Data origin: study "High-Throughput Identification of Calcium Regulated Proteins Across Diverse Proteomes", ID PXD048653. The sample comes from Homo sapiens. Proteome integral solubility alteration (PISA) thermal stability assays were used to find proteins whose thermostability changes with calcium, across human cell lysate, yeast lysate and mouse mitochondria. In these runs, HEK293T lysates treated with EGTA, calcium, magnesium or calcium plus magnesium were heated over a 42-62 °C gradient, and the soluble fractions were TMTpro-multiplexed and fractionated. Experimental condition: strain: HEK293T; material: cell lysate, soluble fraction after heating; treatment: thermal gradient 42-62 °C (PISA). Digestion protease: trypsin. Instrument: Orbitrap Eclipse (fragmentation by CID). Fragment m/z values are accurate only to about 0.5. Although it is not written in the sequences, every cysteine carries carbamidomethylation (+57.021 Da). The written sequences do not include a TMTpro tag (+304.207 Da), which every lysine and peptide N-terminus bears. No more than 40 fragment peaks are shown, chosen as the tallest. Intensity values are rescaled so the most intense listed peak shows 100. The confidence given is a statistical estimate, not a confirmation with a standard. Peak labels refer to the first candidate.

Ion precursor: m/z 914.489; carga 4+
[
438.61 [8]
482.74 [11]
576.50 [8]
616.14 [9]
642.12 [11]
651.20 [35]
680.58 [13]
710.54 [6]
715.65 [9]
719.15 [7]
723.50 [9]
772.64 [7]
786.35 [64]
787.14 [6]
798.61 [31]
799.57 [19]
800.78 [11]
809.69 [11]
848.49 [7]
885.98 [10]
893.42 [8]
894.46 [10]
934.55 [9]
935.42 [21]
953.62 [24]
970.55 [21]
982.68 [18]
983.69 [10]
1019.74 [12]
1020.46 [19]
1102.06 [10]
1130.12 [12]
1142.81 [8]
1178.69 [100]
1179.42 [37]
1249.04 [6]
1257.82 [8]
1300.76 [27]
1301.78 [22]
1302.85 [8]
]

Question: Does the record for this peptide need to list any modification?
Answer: The answer is yes: oxidation on M4.

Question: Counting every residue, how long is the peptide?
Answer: Its length is 26 residues.

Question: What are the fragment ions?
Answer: 798.61: y4+; 616.14: y5++; 715.65: y7++; 970.55: y12++; 1019.74: y13++; 1130.12: y15++; 576.50: b3+; 723.50: b4+; 982.68: b7+; 1142.81: b8+; 1300.76: b10+; 651.20: b10++; 809.69: b13++; 894.46: b15++; 799.57: y4+ M+1; 983.69: b7+ M+1; 1301.78: b10+ M+1

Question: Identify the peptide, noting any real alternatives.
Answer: GDVM[+15.9949]STACGTPGYVAPEVLAQKPYSK
Confidence: high, 99%